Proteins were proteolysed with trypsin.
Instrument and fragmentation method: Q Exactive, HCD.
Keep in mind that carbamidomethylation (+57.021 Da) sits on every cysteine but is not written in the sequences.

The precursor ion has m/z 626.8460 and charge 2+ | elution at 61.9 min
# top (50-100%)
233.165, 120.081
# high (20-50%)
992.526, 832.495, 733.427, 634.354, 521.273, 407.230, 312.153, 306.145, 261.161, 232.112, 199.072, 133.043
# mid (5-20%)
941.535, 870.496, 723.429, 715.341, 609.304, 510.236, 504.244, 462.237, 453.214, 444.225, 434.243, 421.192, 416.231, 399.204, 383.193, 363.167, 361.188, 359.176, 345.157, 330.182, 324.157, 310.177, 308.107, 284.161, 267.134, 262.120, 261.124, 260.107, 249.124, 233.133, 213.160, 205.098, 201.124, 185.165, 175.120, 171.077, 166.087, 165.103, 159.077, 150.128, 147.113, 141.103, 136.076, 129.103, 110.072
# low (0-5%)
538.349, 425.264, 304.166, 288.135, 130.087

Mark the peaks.
147.113 [y1 +K] | 310.177 [y2 +Y] | 407.230 [y3 +P] | 521.273 [y4 +N] | 634.354 [y5 +I] | 733.427 [y6 +V] | 832.495 [y7 +V] | 992.526 [y8 +C] | 261.161 [b2 +LF] | 421.192 [b3 +C] | 129.103 [y1-H2O] | 130.087 [y1-NH3] | 504.244 [y4-NH3] | 233.165 [a2] | 185.165 [internal-VI-CO] | 213.160 [internal-VI] | 232.112 [internal-CV-CO] | 260.107 [internal-CV] | 261.124 [internal-PY] | 308.107 [internal-FC] | 359.176 [internal-CVV] | 120.081 [immonium F] | 133.043 [immonium C(cam)] | 136.076 [immonium Y]

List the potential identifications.
LFCVVINPYK
Confidence: 0.99

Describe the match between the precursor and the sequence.
By calculation the m/z is 626.8416, which means an error of +7.1 ppm.